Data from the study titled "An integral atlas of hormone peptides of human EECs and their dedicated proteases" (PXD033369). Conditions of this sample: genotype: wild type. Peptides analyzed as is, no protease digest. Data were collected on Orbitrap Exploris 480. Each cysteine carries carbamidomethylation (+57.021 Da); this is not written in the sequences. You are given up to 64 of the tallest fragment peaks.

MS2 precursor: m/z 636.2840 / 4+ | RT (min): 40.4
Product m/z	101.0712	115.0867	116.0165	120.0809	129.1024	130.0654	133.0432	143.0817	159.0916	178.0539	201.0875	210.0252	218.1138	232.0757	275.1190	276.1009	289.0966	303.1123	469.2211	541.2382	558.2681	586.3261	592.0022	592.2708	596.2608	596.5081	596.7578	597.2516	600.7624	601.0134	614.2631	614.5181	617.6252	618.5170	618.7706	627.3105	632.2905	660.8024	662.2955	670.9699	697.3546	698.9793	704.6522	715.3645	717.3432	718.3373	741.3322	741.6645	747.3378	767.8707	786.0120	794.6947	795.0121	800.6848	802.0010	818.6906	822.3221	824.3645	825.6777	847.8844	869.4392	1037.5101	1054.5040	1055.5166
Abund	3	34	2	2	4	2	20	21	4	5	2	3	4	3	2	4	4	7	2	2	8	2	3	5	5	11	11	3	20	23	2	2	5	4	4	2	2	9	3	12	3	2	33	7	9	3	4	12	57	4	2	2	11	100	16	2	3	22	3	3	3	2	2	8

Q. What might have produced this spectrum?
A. AACQTCRCTLGRWVCTERPC, high, 99%

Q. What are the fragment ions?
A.
101.0712 imm(Q)
115.0867 a2
133.0432 imm(C(cam))
143.0817 b2
159.0916 imm(W)
232.0757 AC internal
275.1190 a3
276.1009 y2
289.0966 CQ internal
303.1123 b3
541.2382 b13^3+
600.7624 y18^4+
601.0134 y18^4+ isotope
617.6252 y14^3+
632.2905 y9^2+
660.8024 y10^2+
662.2955 y5
670.9699 y15^3+
704.6522 y16^3+
717.3432 y11^2+
747.3378 y17^3+
767.8707 y12^2+
800.6848 y18^3+
822.3221 y6
824.3645 y19^3+
847.8844 y13^2+
Looks chimeric with: EKGLSAEPGWQA [z=2] - y2 218.1138, y5 558.2681, b7 715.3645, b9 869.4392, b10 1055.5166